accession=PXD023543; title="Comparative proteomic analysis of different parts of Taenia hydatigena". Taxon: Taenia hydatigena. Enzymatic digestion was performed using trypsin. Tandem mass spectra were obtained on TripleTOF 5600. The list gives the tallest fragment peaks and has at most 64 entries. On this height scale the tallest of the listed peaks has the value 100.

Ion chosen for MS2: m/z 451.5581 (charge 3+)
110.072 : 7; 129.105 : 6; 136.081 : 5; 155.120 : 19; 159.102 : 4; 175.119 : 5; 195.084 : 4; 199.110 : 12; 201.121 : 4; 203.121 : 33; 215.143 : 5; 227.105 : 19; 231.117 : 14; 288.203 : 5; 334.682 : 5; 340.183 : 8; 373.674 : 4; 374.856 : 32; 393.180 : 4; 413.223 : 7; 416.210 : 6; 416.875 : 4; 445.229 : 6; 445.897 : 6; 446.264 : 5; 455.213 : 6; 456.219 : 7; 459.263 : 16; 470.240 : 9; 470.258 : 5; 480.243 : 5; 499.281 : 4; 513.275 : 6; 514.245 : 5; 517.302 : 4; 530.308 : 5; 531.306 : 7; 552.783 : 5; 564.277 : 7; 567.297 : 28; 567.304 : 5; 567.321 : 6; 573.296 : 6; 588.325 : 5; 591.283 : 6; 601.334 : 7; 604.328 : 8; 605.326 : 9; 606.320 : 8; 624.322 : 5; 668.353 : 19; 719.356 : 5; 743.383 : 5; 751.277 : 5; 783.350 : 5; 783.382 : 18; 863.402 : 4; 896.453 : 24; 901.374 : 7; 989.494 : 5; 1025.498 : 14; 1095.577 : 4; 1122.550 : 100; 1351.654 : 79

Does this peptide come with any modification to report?
No, there is none to report.

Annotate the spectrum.
- 175.119: y1 +R
- 413.223: y3 +HT
- 470.240: y4 +G
- 567.297: y5 +P
- 668.353: y6 +T
- 334.682: y6++
- 783.382: y7 +D
- 896.453: y8 +I
- 1025.498: y9 +E
- 1122.550: y10 +P
- 374.856: y10+++
- 231.117: b2 +VM
- 552.783: y10-H2O++
- 203.121: a2
- 340.183: internal PEI
- 455.213: internal PEID
- 110.072: imm. H

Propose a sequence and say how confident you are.
VMPEIDTPGHTR [very strong, 99%]